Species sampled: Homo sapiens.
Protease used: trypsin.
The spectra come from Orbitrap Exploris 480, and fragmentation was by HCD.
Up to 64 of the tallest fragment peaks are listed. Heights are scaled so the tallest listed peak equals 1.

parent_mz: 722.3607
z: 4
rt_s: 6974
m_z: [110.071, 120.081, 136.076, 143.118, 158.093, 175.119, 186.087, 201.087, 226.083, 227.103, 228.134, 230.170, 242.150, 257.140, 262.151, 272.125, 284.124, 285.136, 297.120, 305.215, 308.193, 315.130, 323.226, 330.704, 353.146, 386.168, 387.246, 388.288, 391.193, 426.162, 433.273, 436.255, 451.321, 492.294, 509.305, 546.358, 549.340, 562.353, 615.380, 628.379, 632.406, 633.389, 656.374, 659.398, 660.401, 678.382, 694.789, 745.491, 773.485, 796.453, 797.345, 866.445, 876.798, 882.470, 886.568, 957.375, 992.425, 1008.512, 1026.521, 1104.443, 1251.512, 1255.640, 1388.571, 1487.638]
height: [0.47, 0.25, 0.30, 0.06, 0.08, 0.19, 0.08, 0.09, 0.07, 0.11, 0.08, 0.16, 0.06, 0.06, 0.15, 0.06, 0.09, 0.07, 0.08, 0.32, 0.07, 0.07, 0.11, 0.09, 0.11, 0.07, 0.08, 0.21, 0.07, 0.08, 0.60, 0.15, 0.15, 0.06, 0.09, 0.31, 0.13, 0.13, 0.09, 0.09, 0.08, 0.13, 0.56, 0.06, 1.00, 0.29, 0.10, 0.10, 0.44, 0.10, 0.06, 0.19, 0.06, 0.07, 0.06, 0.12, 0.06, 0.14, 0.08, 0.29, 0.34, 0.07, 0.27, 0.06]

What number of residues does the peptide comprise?
21 residues long.

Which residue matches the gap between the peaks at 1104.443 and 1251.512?
Taking the difference yields 147.069, in agreement with phenylalanine (F), residue mass 147.068.

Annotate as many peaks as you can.
| m/z | ion |
|---|---|
| 110.07 | immonium H |
| 120.08 | immonium F |
| 136.08 | immonium Y |
| 158.09 | y(1)-17 |
| 175.12 | y(1) |
| 186.09 | NA internal |
| 201.09 | AE internal |
| 228.13 | LN internal |
| 242.15 | IQ internal |
| 257.14 | HF-28 internal |
| 262.15 | y(2) |
| 272.13 | AEA internal |
| 285.14 | HF internal |
| 297.12 | NAE-18 internal |
| 305.22 | whole tag |
| 315.13 | NAE internal |
| 386.17 | NAEA internal |
| 391.19 | y(3) |
| 433.27 | b(1) |
| 546.36 | b(2) |
| 632.41 | a(3) |
| 660.40 | b(3) |
| 694.79 | y(10)(2+) |
| 745.49 | a(4) |
| 773.49 | b(4) |
| 797.35 | y(6) |
| 886.57 | b(5) |
| 957.38 | y(7) |
| 992.43 | y(16)-17(2+) |
| 1104.44 | y(8) |
| 1251.51 | y(9) |
| 1388.57 | y(10) |
| 1487.64 | y(11) |

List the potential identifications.
(+304.21)-QLNIIQNAEAVHFFC(+57.02)NYEESR
ID confidence: 0.99